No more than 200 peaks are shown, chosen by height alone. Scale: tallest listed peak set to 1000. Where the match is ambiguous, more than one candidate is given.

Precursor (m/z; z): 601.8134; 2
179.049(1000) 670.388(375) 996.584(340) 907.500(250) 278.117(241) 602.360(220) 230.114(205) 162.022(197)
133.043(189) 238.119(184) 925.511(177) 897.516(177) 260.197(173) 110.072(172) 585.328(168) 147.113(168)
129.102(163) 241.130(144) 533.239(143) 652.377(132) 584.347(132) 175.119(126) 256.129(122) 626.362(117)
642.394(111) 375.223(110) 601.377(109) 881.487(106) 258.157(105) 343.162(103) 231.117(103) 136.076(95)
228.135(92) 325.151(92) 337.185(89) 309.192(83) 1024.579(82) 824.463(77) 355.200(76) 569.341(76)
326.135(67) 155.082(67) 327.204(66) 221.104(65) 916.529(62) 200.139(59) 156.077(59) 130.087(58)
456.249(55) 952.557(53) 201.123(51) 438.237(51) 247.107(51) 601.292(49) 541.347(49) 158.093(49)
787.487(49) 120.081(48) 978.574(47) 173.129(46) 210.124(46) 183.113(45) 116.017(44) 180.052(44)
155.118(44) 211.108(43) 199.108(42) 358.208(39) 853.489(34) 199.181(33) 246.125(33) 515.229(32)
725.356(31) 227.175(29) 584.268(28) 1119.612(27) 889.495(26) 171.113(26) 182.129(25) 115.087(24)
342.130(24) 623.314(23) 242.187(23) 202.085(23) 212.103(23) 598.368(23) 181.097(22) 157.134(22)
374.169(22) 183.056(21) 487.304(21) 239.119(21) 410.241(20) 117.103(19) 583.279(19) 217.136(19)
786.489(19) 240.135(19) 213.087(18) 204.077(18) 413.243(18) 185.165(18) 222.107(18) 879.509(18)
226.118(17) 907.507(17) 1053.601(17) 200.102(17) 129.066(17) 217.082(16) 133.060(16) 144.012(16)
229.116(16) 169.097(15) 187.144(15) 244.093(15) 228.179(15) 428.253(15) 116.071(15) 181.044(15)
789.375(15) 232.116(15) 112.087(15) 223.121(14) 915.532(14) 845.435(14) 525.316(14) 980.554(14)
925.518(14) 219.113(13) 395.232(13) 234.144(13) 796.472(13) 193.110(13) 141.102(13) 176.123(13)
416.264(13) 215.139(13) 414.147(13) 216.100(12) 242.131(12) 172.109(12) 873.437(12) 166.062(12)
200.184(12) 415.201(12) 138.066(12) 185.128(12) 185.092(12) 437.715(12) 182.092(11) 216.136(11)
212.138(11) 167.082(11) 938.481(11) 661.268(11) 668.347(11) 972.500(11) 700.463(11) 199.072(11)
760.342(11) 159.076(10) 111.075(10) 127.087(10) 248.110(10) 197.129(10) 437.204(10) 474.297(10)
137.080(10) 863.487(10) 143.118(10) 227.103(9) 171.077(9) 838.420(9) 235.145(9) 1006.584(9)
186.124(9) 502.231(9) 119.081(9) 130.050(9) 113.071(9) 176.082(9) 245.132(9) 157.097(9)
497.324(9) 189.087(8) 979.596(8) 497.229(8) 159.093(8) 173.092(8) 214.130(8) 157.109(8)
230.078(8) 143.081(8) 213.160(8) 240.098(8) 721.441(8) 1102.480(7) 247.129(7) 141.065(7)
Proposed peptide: TRPTLTPGTVC[Carbamidomethyl] (prob. 0.99)
Modified residues: carbamidomethylation on C11
Chemical formula: C50H87N15O17S
Monoisotopic mass: 1201.6125 Da
Observed mass: 1201.612 Da
Explained peaks: 179.049: y1; 278.117: y2; 533.239: y5; 258.157: b2; 569.341: b5; 670.388: b6; 824.463: b8; 925.511: b9; 1024.579: b10; 515.229: y5-H2O; 241.130: b2-NH3; 652.377: b6-H2O; 375.223: b7-H2O^2; 907.500: b9-H2O; 541.347: a5; 642.394: a6; 796.472: a8; 897.516: a9; 996.584: a10; 238.119: TPG-H2O internal; 256.129: TPG internal; 355.200: PGTV internal; 112.087: Imm-R-NH3; 133.043: Imm-C(cam); 180.052: y1 iso1; 242.131: b2-NH3 iso1

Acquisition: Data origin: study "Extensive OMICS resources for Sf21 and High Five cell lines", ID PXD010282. The study's record names Spodoptera frugiperda and Trichoplusia ni. The sample: strain: Sf21; material: cells; extract: tryptic peptides, high pH reversed-phase prefractionated; method: MaxQuant Andromeda peak list, HCD FTMS. The protein sample was treated with trypsin for digestion. The software merged each recognised isotope cluster into one peak at charge 1.